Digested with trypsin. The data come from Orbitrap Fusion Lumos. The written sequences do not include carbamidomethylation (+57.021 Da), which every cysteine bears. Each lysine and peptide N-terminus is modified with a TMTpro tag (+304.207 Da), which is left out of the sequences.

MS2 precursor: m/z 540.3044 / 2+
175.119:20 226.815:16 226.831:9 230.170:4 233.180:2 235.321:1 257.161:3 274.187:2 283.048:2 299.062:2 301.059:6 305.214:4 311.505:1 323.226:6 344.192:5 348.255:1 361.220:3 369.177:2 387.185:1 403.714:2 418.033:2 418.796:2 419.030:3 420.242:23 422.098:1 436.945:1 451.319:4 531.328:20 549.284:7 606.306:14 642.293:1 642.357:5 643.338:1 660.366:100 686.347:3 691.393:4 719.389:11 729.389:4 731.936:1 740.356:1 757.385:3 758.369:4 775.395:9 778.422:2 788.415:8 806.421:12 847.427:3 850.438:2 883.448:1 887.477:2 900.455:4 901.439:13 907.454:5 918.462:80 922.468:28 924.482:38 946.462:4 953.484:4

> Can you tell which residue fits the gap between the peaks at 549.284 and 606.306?
The spacing of 57.022 matches glycine (G), whose residue mass is 57.021.

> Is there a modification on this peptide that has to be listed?
Yes; deamidation on N1.

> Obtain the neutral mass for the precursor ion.
1078.594 Da. Working: subtract the proton mass 1.00728 from the m/z, then multiply by 2.

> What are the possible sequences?
N[Deamidated]EGISVR, very high

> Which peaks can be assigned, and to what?
- y(1), 175.12
- y(2)-NH3, 257.16
- y(2), 274.19
- whole tag, 305.21
- y(3)-NH3, 344.19
- y(3), 361.22
- int(EGIS), 387.19
- b(1), 420.24
- y(5), 531.33
- b(2), 549.28
- b(3), 606.31
- y(6)-H2O, 642.36
- y(6)-NH3, 643.34
- y(6), 660.37
- a(4), 691.39
- b(4), 719.39
- a(5), 778.42
- b(5)-H2O, 788.42
- b(5), 806.42
- b(6)-H2O, 887.48

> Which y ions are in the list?
y1, y2, y3, y5 and y6.

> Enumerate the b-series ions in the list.
b1, b2, b3, b4 and b5.

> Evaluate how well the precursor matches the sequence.
theoretical_mz=540.3044; error=-0.1 ppm.

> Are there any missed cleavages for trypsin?
No.